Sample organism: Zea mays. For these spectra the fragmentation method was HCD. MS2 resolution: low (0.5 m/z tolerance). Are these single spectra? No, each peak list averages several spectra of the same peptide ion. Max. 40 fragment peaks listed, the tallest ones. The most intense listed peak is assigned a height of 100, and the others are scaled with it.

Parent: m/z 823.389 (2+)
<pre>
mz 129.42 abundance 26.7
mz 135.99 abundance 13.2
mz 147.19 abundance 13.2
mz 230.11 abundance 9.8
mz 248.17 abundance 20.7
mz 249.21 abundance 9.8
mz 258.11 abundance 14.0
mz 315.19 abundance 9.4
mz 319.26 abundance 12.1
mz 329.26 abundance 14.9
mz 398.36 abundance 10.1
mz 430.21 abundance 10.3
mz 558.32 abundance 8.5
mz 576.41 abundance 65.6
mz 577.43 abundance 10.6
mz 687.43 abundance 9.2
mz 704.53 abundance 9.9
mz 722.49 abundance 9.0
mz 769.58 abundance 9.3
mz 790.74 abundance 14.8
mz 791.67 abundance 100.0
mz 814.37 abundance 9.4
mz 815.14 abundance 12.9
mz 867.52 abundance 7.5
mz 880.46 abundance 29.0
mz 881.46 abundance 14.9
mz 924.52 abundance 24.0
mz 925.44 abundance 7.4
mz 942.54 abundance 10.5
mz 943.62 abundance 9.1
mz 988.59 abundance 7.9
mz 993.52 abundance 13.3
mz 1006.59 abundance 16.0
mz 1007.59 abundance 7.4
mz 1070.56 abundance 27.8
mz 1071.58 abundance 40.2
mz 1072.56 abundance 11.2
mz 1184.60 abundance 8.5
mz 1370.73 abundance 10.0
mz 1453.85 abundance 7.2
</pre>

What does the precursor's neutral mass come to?
The expression (m/z − 1.00728) × 2 evaluates to 1644.763 Da.

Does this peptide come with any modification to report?
Yes, as follows: oxidation on M4 and carbamidomethylation on C11.

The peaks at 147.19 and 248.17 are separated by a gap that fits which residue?
Subtraction gives 100.98, which matches the residue mass of threonine (T) (101.05).

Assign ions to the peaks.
{"147.19": "y1 +K", "248.17": "y2 +T", "319.26": "y3 +A", "576.41": "y5 +PC(cam)", "867.52": "y7 +YQ", "924.52": "y8 +G", "1071.58": "y9 +F", "1184.60": "y10 +L", "315.19": "b3 +KGE", "722.49": "b6 +M(ox)LF", "942.54": "b8 +GY", "1070.56": "b9 +Q", "687.43": "y6-NH3", "1370.73": "a12", "558.32": "b5-NH3 or y5-H2O", "704.53": "y6 or b6-H2O", "814.37": "prec-H2O++", "577.43": "y5 iso1", "1072.56": "y9 iso1"}

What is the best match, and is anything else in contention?
* KGEM(ox)LFGYQPC(cam)ATK (confidence 0.99)